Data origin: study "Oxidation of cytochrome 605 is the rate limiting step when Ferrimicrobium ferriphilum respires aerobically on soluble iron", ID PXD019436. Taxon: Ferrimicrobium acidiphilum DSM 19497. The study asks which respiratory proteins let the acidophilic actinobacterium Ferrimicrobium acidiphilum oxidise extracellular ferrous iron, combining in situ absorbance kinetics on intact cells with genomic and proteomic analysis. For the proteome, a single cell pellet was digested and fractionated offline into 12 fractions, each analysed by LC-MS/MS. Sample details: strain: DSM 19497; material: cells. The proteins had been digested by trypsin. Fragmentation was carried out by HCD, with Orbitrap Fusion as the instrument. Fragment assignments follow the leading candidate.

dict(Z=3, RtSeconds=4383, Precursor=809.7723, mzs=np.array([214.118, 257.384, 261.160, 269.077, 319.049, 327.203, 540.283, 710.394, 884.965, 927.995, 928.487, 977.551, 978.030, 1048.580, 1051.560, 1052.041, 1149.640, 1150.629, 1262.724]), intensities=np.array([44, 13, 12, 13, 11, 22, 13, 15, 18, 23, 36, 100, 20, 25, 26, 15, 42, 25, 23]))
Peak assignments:
m/z 977.551: y(10)
m/z 214.118: b(2)
m/z 1149.640: y(12)
m/z 1048.580: y(11)
m/z 1262.724: y(13)
m/z 927.995: y(19)^2
m/z 327.203: b(3)
m/z 710.394: y(7)
m/z 540.283: y(5)
m/z 261.160: int IF
Match: VNIFVSDFGSVLTAPAVAVGQAHK
Certainty: 0.90
Alternative assignments: none found
Molecular formula: C111H175N29O32; Monoisotopic mass: 2426.2958 Da; Mass error: -0.3 ppm; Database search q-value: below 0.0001; Source protein: Leucine-specific-binding protein (livK, A0A0D8FQH3); Position in protein: 117-140; Organism: Ferrimicrobium acidiphilum; Precursor neutral mass: 2426.295 Da